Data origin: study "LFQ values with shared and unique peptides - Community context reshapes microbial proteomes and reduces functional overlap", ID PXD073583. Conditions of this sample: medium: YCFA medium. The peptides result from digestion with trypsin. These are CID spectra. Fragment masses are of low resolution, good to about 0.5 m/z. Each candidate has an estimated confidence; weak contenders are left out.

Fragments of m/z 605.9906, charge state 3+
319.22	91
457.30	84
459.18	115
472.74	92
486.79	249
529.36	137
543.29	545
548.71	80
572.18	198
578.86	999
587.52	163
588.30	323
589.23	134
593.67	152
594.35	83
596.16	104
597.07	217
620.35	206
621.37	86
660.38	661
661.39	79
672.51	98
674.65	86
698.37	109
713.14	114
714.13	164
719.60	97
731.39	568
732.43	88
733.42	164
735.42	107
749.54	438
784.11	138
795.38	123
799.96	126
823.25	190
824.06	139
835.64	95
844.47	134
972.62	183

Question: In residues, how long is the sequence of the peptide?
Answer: Number of residues: 17.

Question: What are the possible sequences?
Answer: ERFPDLDVIAGNVATAK
P(correct): 99%
Could also be: none

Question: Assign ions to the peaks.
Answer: 319.22 y3, 472.74 y10(2+), 486.79 b8(2+), 543.29 b9(2+), 578.86 b10(2+), 660.38 y7, 661.39 y7 M+1, 714.13 b13(2+), 731.39 y8, 732.43 y8 M+1, 749.54 b14(2+), 799.96 b15(2+), 844.47 y9, 972.62 b8